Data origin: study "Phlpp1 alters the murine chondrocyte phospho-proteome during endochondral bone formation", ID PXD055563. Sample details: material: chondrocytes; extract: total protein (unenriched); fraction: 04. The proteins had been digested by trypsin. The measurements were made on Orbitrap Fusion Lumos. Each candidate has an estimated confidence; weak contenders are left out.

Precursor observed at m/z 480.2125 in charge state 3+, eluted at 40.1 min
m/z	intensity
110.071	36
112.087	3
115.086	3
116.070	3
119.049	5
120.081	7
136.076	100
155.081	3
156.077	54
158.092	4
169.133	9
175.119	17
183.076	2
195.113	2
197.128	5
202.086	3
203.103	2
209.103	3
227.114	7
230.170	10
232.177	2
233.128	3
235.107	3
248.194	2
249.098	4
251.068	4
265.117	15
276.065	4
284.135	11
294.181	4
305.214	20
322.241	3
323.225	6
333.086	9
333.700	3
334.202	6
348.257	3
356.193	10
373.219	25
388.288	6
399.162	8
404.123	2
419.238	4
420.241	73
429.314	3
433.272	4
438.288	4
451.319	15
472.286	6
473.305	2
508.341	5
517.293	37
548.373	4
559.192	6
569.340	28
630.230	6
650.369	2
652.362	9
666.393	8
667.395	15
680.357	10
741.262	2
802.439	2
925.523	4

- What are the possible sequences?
  [+304.2071]-DPYEAC[+57.0215]DGAH, confident

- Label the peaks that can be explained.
  156.077 [y1]; 227.114 [y2]; 284.135 [y3]; 399.162 [y4]; 559.192 [y5]; 630.230 [y6]; 420.241 [b1]; 517.293 [b2]; 680.357 [b3]; 209.103 [y2-H2O]; 741.262 [y7-H2O]; 652.362 [a3]; 276.065 [int. C[+57.0215]D]; 333.086 [int. C[+57.0215]DG]; 404.123 [int. AC[+57.0215]DG]; 110.071 [imm H]; 136.076 [imm Y]; 305.214 [tag ion]

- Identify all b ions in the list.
  b1, b2 and b3.

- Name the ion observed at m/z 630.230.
  The ion y6 gives the peak at m/z 630.230; it corresponds to the last 6 residues (ACDGAH), charge 1+.

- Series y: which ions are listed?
  y1, y2, y3, y4, y5 and y6.

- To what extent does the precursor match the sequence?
  Since the calculated m/z is 480.2125, the error works out to +0.1 ppm.